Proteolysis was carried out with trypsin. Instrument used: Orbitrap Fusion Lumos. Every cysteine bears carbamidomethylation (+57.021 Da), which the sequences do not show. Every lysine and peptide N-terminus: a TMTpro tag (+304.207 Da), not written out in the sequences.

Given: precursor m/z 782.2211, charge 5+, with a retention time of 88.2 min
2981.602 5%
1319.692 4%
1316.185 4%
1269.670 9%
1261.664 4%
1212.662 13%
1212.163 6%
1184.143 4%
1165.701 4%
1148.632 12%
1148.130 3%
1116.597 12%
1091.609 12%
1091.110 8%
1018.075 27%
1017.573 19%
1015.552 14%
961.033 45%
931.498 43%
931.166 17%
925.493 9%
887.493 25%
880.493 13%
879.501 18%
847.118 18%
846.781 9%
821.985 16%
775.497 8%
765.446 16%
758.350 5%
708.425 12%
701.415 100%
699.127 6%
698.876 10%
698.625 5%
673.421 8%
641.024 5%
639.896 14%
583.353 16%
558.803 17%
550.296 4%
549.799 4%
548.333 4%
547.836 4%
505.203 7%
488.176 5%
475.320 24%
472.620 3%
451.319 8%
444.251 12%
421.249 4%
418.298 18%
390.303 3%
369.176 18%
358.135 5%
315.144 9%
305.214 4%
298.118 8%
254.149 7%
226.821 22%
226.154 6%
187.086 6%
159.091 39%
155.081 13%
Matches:
#1 LGPEWQTPGVN(+0.98)GANFIYDINHLAYRPNLK	probable
#2 LGPEWQTPGVNGAN(+0.98)FIYDINHLAYRPNLK	unlikely
Mods: deamidation on N11; Chemical formula: C168[13C]14H274N42[15N]4O49; Precursor mass error: -0.6 ppm; Explained intensity: 79%; Bond coverage: 21 of 28; Organism: Bdellovibrio bacteriovorus; Neutral mass: 3906.069 Da
Fragment matches, taking the likeliest candidate: 451.319 y1 | 775.497 y4 | 547.836 y6++ | 1165.701 y7 | 583.353 y7++ | 639.896 y8++ | 708.425 y9++ | 472.620 y9+++ | 765.446 y10++ | 821.985 y11++ | 548.333 y11+++ | 879.501 y12++ | 961.033 y13++ | 641.024 y13+++ | 1017.573 y14++ | 1091.110 y15++ | 1148.130 y16++ | 1212.163 y18++ | 1269.670 y19++ | 846.781 y19+++ | 931.166 y22+++ | 418.298 b1 | 475.320 b2 | 701.415 b4 | 887.493 b5 | 1015.552 b6 | 1116.597 b7 | 390.303 a1 | 673.421 a4 | 155.081 internal GP | 254.149 internal PGV | 315.144 internal WQ | 358.135 internal N(+0.98)GAN | 369.176 internal PGVN(+0.98) | 159.091 immonium W | 305.214 cleaved tag | 847.118 y19+++ M+1 | 931.498 y22+++ M+1 | 1018.075 y14++ M+1 | 1091.609 y15++ M+1 | 1212.662 y18++ M+1